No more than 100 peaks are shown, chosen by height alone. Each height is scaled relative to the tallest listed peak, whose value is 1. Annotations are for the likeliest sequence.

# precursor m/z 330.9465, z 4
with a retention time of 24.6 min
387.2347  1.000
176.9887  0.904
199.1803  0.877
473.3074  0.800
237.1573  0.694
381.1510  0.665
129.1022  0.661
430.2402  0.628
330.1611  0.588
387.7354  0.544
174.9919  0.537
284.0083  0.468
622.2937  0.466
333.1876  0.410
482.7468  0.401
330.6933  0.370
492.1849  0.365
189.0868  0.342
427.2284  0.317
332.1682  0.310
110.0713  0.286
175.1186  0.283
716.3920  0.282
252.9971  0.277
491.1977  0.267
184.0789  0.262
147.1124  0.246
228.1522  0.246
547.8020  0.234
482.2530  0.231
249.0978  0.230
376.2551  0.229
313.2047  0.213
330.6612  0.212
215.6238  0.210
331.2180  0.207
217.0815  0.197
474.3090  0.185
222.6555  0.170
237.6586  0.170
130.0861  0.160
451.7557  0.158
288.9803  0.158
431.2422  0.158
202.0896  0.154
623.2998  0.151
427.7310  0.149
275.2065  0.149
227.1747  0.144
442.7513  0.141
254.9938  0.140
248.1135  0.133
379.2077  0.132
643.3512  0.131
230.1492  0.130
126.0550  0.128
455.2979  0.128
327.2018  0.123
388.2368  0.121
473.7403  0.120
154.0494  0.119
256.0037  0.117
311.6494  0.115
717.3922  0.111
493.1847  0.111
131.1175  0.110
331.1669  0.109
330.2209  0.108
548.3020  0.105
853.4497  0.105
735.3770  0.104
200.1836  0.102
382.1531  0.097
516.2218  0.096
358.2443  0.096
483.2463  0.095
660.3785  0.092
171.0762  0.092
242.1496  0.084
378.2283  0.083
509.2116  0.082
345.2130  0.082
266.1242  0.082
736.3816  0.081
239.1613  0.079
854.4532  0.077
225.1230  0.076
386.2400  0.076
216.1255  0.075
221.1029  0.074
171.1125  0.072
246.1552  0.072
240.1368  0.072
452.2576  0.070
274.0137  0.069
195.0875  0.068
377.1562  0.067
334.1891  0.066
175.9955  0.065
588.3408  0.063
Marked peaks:
147.1124: y1
275.2065: y2
376.2551: y3
473.3074: y4
237.1573: y4 2+
716.3920: y7
853.4497: y8
427.2284: y8 2+
547.8020: y10 2+
227.1747: b2
129.1022: y1-H2O
130.0861: y1-NH3
358.2443: y3-H2O
455.2979: y4-H2O
228.1522: y4-H2O 2+
482.2530: y9-H2O 2+
482.7468: y9-NH3 2+
199.1803: a2
266.1242: HGA internal
327.2018: PTK internal
379.2077: LQH internal
381.1510: HGAD internal
110.0713: Imm-H
200.1836: a2 13C
237.6586: y4 2+ 13C
382.1531: HGAD internal 13C
427.7310: y8 2+ 13C
474.3090: y4 13C
483.2463: y9-NH3 2+ 13C
548.3020: y10 2+ 13C
717.3922: y7 13C
854.4532: y8 13C
Peptide matches:
1. LLLQHGADPTKK: almost certain, 99%
Elemental formula: C59H101N17O17 | Explained intensity: 38% | Taxon: Homo sapiens | Order taken from the database: L3-Q4, G6-D8

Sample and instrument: The sample was prepared from Homo sapiens. The peptides come from proteins digested with trypsin. Fragment ions were generated by HCD.